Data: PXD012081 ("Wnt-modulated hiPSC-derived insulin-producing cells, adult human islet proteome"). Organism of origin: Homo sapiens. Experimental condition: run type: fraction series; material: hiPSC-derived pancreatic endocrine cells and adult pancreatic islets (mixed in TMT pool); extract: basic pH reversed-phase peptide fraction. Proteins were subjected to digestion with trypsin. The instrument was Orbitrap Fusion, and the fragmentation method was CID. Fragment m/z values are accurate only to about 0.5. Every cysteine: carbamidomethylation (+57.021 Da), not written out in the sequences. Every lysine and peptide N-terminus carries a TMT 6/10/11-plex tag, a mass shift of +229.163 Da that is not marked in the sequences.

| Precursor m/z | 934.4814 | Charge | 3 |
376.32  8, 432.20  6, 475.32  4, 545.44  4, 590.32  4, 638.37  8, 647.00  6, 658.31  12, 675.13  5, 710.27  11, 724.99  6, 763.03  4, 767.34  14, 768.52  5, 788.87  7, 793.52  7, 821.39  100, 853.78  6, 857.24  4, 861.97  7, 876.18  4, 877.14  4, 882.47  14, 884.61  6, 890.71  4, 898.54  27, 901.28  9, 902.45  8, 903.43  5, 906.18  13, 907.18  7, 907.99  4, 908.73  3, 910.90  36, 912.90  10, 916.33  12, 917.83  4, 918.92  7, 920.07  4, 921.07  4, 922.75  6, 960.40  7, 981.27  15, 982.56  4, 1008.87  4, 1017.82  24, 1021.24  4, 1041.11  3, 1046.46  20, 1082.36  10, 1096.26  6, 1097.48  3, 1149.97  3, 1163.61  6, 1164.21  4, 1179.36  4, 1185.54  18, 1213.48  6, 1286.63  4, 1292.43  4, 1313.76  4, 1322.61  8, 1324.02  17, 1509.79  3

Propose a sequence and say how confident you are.
1. SDYDREALLGVQEDVDEYVK (confidence 0.99)

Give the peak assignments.
y1: 376.32
b2: 432.20
y2: 475.32
b8++: 590.32
y3: 638.37
b4: 710.27
b11++: 724.99
y4: 767.34
y4 isotope: 768.52
b12++: 788.87
y5: 882.47
b14++: 910.90
b15++: 960.40
y6: 981.27
b16++: 1017.82
y16++: 1046.46
b17++: 1082.36
b18++: 1164.21
y18++: 1185.54
b19++: 1213.48
y11: 1509.79

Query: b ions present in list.
b2, b4, b8, b11, b12, b14, b15, b16, b17, b18 and b19.

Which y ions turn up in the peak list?
y1, y2, y3, y4, y5, y6, y11, y16 and y18.